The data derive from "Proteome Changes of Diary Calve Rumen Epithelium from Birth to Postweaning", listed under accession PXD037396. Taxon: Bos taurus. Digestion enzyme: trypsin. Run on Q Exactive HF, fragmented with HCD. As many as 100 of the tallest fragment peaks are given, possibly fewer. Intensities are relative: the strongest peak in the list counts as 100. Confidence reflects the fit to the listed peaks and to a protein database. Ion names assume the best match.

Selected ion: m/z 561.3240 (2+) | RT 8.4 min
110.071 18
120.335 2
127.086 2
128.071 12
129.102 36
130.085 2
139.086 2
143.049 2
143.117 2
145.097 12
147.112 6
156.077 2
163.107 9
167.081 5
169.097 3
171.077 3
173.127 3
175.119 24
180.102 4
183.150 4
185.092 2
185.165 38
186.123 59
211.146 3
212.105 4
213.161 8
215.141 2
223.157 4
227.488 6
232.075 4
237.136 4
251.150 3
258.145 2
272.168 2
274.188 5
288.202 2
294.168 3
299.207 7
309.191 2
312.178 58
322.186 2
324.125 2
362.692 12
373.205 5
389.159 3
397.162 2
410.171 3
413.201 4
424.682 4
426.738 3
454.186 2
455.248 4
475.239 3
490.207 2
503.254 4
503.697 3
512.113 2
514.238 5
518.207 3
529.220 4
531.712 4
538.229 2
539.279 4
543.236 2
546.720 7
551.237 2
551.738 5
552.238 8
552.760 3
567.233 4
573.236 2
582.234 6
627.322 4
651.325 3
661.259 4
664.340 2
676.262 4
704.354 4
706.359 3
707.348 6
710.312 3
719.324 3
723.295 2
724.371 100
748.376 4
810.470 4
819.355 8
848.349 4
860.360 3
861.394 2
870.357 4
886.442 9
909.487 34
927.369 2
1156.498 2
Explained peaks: y(1) +R at 175.119, y(2) +H at 312.178, y(4) +SD at 514.238, y(5) +I at 627.322, y(6) +P at 724.371, y(6)++ at 362.692, y(7)++ +K at 426.738, y(8) +G at 909.487, y(8)++ at 455.248, b(2) +VI at 213.161, b(8) at 810.470, y(2)-H2O at 294.168, y(3)-NH3 at 410.171, y(6)-H2O at 706.359, y(6)-NH3 at 707.348, a(2) at 185.165, internal PI-CO at 183.150, internal GK at 186.123, internal PI at 211.146, internal IGK at 299.207, internal PISD at 413.201, imm. H at 110.071
Suggested sequence: VIGKPISDHR (confidence 99%)
PTMs: none | Theoretical neutral mass: 1120.6353 Da | Precursor error: -1.6 ppm | Explained intensity: 57% | Backbone bonds with an ion: 7 of 9 | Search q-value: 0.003 | Species: Bos taurus